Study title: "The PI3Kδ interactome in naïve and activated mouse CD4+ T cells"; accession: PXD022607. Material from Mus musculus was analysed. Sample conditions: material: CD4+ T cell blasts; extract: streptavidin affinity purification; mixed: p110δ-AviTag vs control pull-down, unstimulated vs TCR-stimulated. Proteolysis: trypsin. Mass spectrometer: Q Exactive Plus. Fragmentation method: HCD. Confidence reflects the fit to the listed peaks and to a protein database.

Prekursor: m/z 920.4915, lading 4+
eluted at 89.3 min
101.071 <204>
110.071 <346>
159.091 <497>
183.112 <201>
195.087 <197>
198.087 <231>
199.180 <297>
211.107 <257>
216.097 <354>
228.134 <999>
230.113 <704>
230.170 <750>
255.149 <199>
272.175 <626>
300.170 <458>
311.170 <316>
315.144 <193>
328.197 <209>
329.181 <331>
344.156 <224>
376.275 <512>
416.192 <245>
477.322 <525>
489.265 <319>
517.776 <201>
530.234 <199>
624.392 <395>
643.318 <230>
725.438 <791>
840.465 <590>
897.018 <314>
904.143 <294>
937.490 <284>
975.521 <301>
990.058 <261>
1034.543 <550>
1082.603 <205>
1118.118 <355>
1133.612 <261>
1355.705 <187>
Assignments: {"y(1)": 376.275, "y(2)": 477.322, "y(3)": 624.392, "y(4)": 725.438, "y(5)": 840.465, "y(6)++": 489.265, "y(7)": 1034.543, "y(7)++": 517.776, "y(8)": 1133.612, "y(22)+++": 937.490, "b(2)": 228.134, "b(3)": 329.181, "b(5)": 643.318, "b(2)-NH3": 211.107, "b(3)-H2O": 311.170, "internal GH": 195.087, "internal NT-H2O": 198.087, "internal NT": 216.097, "internal TQ": 230.113, "internal WL-CO": 272.175, "internal WL": 300.170, "internal QW": 315.144, "internal NTQ": 344.156, "internal TQW": 416.192, "internal NTQW": 530.234, "Q immonium": 101.071, "H immonium": 110.071, "W immonium": 159.091, "cleaved tag": 230.170}
Top hit: INTQWLLTSGTTEANAWK[TMT6plex]STLVGHDTFTK[TMT6plex] [0.90]
Precursor error: -2.4 ppm
Backbone bonds with an ion: 12 of 28
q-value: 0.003
Precursor neutral mass: 3677.937 Da